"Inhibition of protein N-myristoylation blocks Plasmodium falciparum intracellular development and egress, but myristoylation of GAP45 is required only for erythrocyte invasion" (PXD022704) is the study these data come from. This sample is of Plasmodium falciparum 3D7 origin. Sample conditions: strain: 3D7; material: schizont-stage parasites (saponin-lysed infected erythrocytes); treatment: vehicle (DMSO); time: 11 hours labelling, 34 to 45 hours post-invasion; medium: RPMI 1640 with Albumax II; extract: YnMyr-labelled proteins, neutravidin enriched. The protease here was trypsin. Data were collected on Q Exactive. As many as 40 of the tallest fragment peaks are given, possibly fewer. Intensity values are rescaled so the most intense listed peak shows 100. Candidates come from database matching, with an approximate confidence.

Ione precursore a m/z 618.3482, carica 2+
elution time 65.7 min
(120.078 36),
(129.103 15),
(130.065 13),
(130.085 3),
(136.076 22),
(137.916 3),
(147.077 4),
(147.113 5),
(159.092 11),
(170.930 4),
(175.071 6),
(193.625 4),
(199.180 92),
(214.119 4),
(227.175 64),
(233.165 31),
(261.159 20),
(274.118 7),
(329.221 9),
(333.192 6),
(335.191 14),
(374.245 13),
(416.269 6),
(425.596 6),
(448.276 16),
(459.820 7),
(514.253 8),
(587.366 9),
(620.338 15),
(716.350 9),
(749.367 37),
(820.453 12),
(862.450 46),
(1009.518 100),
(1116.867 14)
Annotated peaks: 129.103 [y(1)-H2O] | 130.085 [y(1)-NH3] | 147.113 [y(1)] | 199.180 [a(2)] | 227.175 [b(2)] | 233.165 [int LF-CO] | 261.159 [int LF] | 335.191 [y(3)] | 374.245 [b(3)] | 448.276 [y(4)] | 749.367 [y(7)] | 862.450 [y(8)] | 1009.518 [y(9)]
Best candidate: ILFLEGDISTK 0.99
Mods: none
Molecular formula: C57H94N12O18
Calculated mass: 1234.6809 Da
Error: +0.8 ppm
Share of listed intensity explained: 68%
Backbone bonds with an ion: 6 of 10
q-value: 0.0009